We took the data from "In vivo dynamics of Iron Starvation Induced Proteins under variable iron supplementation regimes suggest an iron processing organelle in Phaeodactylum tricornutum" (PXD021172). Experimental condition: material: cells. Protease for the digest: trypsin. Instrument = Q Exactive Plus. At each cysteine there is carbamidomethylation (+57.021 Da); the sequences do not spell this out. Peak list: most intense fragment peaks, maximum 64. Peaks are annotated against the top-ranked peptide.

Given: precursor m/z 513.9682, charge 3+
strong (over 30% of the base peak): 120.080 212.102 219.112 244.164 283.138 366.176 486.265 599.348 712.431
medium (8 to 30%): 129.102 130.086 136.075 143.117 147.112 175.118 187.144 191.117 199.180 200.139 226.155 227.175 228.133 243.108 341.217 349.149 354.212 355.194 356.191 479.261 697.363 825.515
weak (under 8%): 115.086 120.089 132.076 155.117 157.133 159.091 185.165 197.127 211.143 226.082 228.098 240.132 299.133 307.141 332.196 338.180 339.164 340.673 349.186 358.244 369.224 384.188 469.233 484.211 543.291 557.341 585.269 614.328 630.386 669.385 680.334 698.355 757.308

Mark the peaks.
147.112 y1, 244.164 y2, 486.265 y4, 599.348 y5, 712.431 y6, 825.515 y7, 219.112 b2, 332.196 b3, 543.291 b5, 614.328 b6, 129.102 y1-H2O, 130.086 y1-NH3, 226.155 y2-H2O, 354.212 y3-H2O, 355.194 y3-NH3, 697.363 b7-H2O, 191.117 a2, 199.180 int. IL-CO, 200.139 int. LN-CO, 211.143 int. LP, 212.102 int. PN, 227.175 int. IL, 228.133 int. LN, 243.108 int. NQ, 283.138 int. PNA, 341.217 int. LLN, 356.191 int. LNQ, 384.188 int. PNAT, 120.080 imm. F

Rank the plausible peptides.
FALPNATILLNQPK (0.99)

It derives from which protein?
ATP-dependent Clp protease proteolytic subunit (PTTT1_LOCUS45528, A0A8J9TC99), residues 107 to 120.

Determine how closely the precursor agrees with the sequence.
Compared with the calculated m/z (513.9680), the error amounts to +0.5 ppm.

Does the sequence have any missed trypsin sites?
None present.